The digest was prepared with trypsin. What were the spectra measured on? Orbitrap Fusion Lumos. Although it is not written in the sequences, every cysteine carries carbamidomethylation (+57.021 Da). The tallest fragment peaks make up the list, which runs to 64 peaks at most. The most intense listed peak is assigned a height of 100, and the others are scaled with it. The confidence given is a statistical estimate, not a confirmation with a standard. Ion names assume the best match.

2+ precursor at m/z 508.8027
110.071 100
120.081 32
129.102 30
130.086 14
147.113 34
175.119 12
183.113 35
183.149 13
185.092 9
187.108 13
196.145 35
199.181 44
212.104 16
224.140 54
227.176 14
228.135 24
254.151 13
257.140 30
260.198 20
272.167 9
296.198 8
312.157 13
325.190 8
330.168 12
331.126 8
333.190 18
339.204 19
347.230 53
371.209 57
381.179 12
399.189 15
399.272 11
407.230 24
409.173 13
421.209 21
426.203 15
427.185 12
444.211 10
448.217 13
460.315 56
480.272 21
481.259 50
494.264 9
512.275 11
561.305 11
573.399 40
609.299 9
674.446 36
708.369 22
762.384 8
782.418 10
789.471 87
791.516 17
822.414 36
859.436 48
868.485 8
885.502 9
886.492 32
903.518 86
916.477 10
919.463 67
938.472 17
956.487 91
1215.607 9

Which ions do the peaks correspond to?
{"y1": 147.11, "y2": 260.20, "y3": 347.23, "y4": 460.32, "y5": 573.40, "y6": 674.45, "y7": 789.47, "y8": 903.52, "b2": 228.14, "b4": 444.21, "y1-H2O": 129.10, "y1-NH3": 130.09, "y8-H2O": 885.50, "y8-NH3": 886.49, "b4-H2O": 426.20, "b4-NH3": 427.19, "int. DTI-H2O": 312.16, "int. DTI": 330.17, "int. NDT": 331.13}

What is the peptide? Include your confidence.
LNDTILSLK
Match confidence: near certain
Close rivals: none found

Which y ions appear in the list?
y1, y2, y3, y4, y5, y6, y7 and y8.

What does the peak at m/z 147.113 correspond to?
The ion y1 accounts for m/z 147.113: the last residue (K), charge 1+.

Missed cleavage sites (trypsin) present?
Missed sites: 0.

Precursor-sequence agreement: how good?
The error is -0.5 ppm, given a calculated m/z of 508.8030.